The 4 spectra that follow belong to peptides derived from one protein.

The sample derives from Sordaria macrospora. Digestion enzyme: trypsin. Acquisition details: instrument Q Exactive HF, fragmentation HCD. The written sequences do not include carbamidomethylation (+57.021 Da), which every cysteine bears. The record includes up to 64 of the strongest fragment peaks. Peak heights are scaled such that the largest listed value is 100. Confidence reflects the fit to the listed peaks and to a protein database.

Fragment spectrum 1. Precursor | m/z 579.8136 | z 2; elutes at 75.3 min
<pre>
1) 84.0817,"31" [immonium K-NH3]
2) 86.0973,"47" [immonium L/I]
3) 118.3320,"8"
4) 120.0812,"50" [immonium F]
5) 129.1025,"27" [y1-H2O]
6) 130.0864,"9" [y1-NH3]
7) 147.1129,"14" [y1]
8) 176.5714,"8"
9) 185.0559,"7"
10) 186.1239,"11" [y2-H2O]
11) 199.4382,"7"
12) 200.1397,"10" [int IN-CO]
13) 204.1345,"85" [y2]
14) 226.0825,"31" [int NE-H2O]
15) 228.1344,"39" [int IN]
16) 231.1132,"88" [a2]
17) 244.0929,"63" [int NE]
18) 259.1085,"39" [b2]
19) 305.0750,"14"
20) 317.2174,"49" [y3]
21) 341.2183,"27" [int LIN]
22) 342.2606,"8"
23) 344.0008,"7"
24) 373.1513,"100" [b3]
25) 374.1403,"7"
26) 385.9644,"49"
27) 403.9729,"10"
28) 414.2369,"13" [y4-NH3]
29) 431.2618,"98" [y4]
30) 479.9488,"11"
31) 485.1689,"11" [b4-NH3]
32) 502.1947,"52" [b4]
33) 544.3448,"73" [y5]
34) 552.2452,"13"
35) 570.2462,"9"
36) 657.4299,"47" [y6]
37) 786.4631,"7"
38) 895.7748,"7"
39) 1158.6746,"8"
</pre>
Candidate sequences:
1) [-17.0265]-QFNELINLGK 0.99

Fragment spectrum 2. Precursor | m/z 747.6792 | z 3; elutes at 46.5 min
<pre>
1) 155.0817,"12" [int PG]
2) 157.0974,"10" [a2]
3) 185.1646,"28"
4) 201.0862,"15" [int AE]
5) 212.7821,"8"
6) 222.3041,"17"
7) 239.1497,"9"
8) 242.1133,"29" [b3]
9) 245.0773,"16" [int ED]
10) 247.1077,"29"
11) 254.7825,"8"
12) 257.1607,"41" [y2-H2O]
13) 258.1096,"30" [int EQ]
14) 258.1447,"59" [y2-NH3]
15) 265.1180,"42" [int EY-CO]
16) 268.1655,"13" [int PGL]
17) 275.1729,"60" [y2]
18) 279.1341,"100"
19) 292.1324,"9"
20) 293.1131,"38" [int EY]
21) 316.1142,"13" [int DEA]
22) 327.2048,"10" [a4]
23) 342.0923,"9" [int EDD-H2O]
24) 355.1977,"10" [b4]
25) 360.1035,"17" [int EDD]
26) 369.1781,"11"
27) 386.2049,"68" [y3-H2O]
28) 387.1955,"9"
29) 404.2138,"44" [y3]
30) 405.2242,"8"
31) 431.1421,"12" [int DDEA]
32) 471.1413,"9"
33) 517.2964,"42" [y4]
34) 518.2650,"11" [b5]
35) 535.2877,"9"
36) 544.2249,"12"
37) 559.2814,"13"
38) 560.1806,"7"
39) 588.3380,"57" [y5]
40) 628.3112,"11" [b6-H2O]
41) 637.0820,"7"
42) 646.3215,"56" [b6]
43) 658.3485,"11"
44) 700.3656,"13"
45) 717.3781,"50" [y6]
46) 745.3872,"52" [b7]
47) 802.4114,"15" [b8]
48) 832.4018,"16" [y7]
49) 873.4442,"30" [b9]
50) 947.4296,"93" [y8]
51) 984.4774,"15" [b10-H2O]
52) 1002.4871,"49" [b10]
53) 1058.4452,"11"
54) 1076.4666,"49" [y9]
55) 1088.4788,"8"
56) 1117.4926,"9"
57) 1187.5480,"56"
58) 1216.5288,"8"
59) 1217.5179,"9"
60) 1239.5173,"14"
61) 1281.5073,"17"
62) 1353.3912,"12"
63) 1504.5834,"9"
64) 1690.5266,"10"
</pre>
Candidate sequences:
1) SPGLYQVGAEYEDDEALEQK 0.99

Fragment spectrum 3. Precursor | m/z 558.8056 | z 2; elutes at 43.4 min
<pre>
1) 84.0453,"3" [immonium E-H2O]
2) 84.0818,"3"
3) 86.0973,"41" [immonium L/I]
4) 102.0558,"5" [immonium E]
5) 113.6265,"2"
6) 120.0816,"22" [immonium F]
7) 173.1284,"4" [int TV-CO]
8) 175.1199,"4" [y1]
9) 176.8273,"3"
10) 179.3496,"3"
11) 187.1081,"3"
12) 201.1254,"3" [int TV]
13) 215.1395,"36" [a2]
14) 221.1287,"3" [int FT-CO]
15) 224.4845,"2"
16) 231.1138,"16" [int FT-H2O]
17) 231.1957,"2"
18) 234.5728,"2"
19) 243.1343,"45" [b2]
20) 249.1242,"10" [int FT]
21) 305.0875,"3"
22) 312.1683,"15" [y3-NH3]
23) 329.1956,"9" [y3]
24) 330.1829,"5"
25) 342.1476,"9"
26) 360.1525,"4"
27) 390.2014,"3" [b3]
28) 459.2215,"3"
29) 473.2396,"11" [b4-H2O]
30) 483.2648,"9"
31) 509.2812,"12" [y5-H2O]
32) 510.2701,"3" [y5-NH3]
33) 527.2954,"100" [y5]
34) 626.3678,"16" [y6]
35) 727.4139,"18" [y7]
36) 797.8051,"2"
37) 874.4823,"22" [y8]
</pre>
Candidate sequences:
1) LEFTVPTPGR 0.99

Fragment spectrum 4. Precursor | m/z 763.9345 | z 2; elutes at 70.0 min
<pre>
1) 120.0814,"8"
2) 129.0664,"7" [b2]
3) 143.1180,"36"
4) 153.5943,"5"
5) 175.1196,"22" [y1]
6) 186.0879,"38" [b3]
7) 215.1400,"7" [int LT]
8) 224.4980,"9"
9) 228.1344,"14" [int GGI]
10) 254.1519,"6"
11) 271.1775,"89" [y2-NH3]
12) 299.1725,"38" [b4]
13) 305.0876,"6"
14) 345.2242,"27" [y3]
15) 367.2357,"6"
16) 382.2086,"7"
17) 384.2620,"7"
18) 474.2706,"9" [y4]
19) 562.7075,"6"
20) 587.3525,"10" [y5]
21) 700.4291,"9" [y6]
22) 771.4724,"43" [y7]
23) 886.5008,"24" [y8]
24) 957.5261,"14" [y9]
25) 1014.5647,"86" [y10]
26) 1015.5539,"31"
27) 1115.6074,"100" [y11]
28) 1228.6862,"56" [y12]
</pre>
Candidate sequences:
1) AGGILTGADALIEGLR 0.99

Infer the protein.
RNA helicase (SMACR_04342, A0A8S9A3V3).